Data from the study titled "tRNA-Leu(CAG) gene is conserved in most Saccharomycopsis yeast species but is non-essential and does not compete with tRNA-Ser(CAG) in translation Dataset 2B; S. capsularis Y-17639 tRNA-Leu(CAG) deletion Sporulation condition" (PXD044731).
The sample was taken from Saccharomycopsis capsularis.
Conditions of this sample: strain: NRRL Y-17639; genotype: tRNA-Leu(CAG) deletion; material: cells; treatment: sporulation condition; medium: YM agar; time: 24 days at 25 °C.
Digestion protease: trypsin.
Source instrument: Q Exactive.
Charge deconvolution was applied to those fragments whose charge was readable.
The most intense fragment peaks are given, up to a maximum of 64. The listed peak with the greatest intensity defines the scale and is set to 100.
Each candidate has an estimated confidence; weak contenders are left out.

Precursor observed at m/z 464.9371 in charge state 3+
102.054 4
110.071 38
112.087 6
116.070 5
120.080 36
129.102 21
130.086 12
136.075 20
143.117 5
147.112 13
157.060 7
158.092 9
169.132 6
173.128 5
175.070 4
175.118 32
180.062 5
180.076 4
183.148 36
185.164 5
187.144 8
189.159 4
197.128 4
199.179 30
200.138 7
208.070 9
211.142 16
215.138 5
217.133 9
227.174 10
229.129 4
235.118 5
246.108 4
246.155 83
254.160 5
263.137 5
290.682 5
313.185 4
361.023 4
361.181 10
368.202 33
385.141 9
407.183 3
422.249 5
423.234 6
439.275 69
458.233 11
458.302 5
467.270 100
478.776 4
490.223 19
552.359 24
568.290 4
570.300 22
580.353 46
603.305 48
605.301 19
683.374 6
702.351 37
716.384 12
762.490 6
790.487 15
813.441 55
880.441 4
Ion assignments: 175.118 is y1, 246.155 is y2, 361.181 is y3, 490.223 is y4, 603.305 is y5, 716.384 is y6, 813.441 is y7, 254.160 is b2, 368.202 is b3, 467.270 is b4, 580.353 is b5, 290.682 is b5^2, 790.487 is b7, 158.092 is y1-NH3, 229.129 is y2-NH3, 439.275 is a4, 552.359 is a5, 762.490 is a7, 183.148 is int(IP-CO), 199.179 is int(II-CO), 211.142 is int(IP), 227.174 is int(II), 102.054 is imm(E), 112.087 is imm(R-NH3)
Best candidate: RPNVIPIIEDAR [99%]
Modified residues: none; Monoisotopic mass: 1391.7885 Da; Mass error: +0.7 ppm; Cleavages seen: 10 of 11; Order not shown by the fragments: R1-P2